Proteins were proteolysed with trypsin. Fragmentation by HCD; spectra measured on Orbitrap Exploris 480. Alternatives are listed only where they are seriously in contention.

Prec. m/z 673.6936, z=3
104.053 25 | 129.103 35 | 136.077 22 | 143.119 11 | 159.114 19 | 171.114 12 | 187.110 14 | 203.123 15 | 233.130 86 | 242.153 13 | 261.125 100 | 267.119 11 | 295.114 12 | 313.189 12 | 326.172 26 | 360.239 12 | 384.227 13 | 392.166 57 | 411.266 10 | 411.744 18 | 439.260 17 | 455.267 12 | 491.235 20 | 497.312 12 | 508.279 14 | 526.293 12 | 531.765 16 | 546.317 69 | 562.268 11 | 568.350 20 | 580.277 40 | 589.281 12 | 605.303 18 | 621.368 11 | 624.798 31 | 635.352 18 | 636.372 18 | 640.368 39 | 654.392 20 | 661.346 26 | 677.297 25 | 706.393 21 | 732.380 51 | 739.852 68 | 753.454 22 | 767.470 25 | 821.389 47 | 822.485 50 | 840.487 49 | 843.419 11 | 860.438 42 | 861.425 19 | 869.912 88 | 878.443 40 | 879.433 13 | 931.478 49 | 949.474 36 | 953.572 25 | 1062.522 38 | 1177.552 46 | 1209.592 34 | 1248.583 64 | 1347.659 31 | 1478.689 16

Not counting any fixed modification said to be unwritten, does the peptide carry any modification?
No, none to report.

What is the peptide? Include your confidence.
1) VAAAIAAIEPYAGDAAEFLR	near certain, 99%

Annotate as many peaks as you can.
{"y5": 635.352, "y6 +A": 706.393, "y8 +GD": 878.443, "y9 +A": 949.474, "y11 +PY": 1209.592, "y11 2+": 605.303, "b2 +VA": 171.114, "b3 +A": 242.153, "b4 +A": 313.189, "b6 +IA": 497.312, "b7 +A": 568.350, "y8-H2O": 860.438, "y8-NH3": 861.425, "y9-H2O": 931.478, "a2": 143.119, "immonium Y": 136.077}
Looks chimeric with: SVKPLDLSLPYMVADMAQADWGRK (4+), giving b2 187.110, y3 360.239, y4 546.317, b6 640.368, y5 661.346, y6 732.380, b7 753.454, b8 840.487, b9 953.572, y9 1062.522, y10 1177.552, y11 1248.583, y12 1347.659, y13 1478.689